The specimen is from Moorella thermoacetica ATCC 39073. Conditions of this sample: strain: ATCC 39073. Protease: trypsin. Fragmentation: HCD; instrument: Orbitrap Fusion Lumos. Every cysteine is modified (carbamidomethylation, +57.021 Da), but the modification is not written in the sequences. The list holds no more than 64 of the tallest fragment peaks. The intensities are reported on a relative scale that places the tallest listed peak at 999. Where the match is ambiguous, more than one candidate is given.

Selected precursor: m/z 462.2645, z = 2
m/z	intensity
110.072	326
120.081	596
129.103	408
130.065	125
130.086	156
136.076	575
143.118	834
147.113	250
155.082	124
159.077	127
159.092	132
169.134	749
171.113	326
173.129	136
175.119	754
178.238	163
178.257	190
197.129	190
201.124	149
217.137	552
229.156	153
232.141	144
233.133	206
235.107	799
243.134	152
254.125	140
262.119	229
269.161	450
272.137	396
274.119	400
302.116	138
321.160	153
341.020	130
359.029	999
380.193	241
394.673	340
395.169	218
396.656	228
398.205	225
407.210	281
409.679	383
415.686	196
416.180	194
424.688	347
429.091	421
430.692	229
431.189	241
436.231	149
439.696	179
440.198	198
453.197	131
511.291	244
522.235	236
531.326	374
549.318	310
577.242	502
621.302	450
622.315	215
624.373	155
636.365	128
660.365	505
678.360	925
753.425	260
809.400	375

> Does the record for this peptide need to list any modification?
No, none to report.

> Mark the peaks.
143.118 (a2), 269.161 (y2), 110.072 (imm H), 171.113 (b2), 753.425 (y6), 511.291 (y4), 380.193 (y3-18), 398.205 (y3), 624.373 (y5)

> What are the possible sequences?
AVEIIEHL
Match confidence: 0.99
Probable co-eluting peptide: LMEIFNR [z=2] - 175.119 (y1), 436.231 (y3), 549.318 (y4), 678.360 (y5), 809.400 (y6)